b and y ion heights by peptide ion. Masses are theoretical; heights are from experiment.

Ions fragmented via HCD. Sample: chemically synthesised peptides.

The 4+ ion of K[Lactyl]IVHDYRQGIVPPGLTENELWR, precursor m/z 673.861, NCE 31
- 691.3830  1000 = b11(2+)
- 947.4581  530 = y7
- 641.8488  526 = b10(2+)
- 474.2823  502 = y3
- 175.1190  413 = y1
- 846.4105  389 = y6
- 585.3067  323 = b9(2+)
- 717.3679  293 = y5
- 739.9094  274 = b12(2+)
- 1381.7587  256 = b11
- 788.4357  185 = b13(2+)
- 656.3383  163 = y11(2+)
- 314.2074  128 = b2
- 603.3250  118 = y4
- 816.9465  107 = b14(2+)
- 474.2327  72 = y7(2+)
- 984.5261  69 = b7
- 361.1983  62 = y2
- 607.8118  56 = y10(2+)
- 413.2758  41 = b3
- 873.4885  26 = b15(2+)
- 333.1845  25 = b5(2+)
- 1214.6165  10 = y10

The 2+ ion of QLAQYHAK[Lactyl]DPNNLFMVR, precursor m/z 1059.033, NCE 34
- 990.5189  1000 = y8
- 175.1190  428 = y1
- 1376.6991  352 = y11
- 1513.7581  188 = y12
- 1305.6620  175 = y10
- 242.1499  142 = b2
- 1105.5459  139 = y9
- 757.3826  134 = y12(2+)
- 313.1870  133 = b3
- 938.4622  109 = y15(2+)
- 1676.8213  92 = y13

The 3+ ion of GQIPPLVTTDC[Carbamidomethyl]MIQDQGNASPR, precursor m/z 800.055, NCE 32
- 186.0873  1000 = b2
- 1050.4961  446 = y19(2+)
- 844.3907  350 = y8
- 972.4493  297 = y9
- 299.1714  246 = b3
- 272.1717  210 = y2
- 359.2037  187 = y3
- 601.3052  156 = y6
- 729.3638  132 = y7
- 175.1190  129 = y1
- 430.2408  80 = y4
- 1085.5334  71 = y10
- 705.4294  70 = b7
- 1376.6045  57 = y12
- 544.2838  46 = y5
- 606.3610  30 = b6
- 1001.9697  27 = y18(2+)
- 1216.5739  26 = y11
- 396.2242  23 = b4
- 1592.6792  18 = y14
- 1491.6315  18 = y13
- 1313.6228  17 = b12
- 486.7283  16 = y9(2+)
- 953.4433  13 = y17(2+)
- 1693.7268  13 = y15
- 1554.7655  12 = b14
- 422.6990  12 = y8(2+)
- 907.5247  8 = b9
- 796.8432  6 = y14(2+)
- 1182.5823  6 = b11
- 1669.7924  4 = b15
- 493.2769  4 = b5
- 847.3671  4 = y15(2+)
- 688.8059  3 = y12(2+)
- 365.1855  3 = y7(2+)
- 1792.7953  3 = y16
- 806.4771  3 = b8

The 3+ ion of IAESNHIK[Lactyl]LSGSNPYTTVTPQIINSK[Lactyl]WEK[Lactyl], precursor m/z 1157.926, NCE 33
- 1423.7175  1000 = b13
- 965.5051  781 = b8
- 1078.5891  732 = b9
- 765.3890  386 = b7
- 1309.6747  329 = b12
- 652.3049  282 = b6
- 712.3624  216 = b13(2+)
- 760.8888  182 = b14(2+)
- 1386.7263  181 = y10
- 1165.6212  172 = b10
- 842.4205  169 = b15(2+)
- 1487.7740  126 = y11
- 655.3409  109 = b12(2+)
- 110.0706  105 = y1(2+)
- 976.5042  93 = y15(2+)
- 185.1284  88 = b2

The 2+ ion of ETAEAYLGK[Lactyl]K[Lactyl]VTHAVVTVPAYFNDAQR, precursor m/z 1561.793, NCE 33
- 1081.5061  1000 = y9
- 374.2146  343 = y3
- 1281.6222  293 = y11
- 1380.6907  227 = y12
- 1550.7961  185 = y14
- 1479.7590  180 = y13
- 1180.5746  137 = y10
- 1687.8551  125 = y15
- 175.1190  111 = y1
- 1788.9027  96 = y16
- 502.2144  82 = b5
- 750.3529  79 = y6
- 665.2777  77 = b6
- 913.4163  62 = y7
- 1643.8275  61 = b14
- 1887.9712  56 = y17
- 1035.4993  54 = b9
- 603.2845  51 = y5
- 1742.8960  47 = b15
- 984.4534  46 = y8
- 489.2416  45 = y4
- 302.1347  44 = b3
- 1572.7904  43 = b13
- 1235.6154  40 = b10
- 431.1772  38 = b4
- 778.3618  33 = b7
- 303.1775  31 = y2
- 1173.1161  29 = y20(2+)
- 1841.9644  28 = b16
- 1334.6838  25 = b11
- 835.3832  24 = b8
- 1943.0121  13 = b17
- 1229.6581  13 = y21(2+)
- 1144.6053  10 = y19(2+)
- 231.0975  8 = b2